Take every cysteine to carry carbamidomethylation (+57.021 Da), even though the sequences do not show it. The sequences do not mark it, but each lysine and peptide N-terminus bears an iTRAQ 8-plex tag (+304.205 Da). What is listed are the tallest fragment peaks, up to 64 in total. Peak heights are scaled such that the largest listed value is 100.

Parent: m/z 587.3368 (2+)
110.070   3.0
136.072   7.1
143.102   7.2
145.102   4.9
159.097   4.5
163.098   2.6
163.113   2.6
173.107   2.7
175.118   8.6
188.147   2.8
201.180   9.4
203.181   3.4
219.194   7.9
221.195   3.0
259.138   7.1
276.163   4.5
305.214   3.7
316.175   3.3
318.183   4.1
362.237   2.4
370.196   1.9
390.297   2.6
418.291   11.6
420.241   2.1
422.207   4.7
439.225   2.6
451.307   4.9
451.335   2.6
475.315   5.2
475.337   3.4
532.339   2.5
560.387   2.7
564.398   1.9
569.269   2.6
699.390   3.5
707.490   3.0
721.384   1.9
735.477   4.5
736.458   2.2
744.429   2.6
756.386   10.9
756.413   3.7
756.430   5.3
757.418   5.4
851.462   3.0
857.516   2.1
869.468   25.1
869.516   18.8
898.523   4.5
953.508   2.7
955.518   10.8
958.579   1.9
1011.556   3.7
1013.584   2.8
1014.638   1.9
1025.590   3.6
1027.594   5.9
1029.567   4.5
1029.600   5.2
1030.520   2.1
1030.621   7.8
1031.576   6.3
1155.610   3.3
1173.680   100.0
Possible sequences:
1. LGLFYTR (95%)
PTMs: only the fixed ones
Chemical formula: C49[13C]7H88N13[15N]O13
Monoisotopic mass: 1172.6860 Da
Cleavages seen: 5 of 6
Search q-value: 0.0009
Fragment annotation: 136.072 [imm(Y)], 175.118 [y1], 259.138 [y2-NH3], 276.163 [y2], 370.196 [y6-NH3++], 390.297 [a1], 418.291 [b1], 422.207 [y3-NH3], 439.225 [y3], 475.315 [b2], 569.269 [y4-NH3], 699.390 [y5], 735.477 [b4], 756.413 [y6], 898.523 [b5], 1173.680 [prec]

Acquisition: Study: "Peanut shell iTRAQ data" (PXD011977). Sample: Arachis hypogaea. Experimental condition: run type: fraction series; material: shell; extract: high-pH reversed-phase peptide fraction; itraq channels: mixed treatment conditions. Digestion enzyme: trypsin. The instrument was TripleTOF 5600.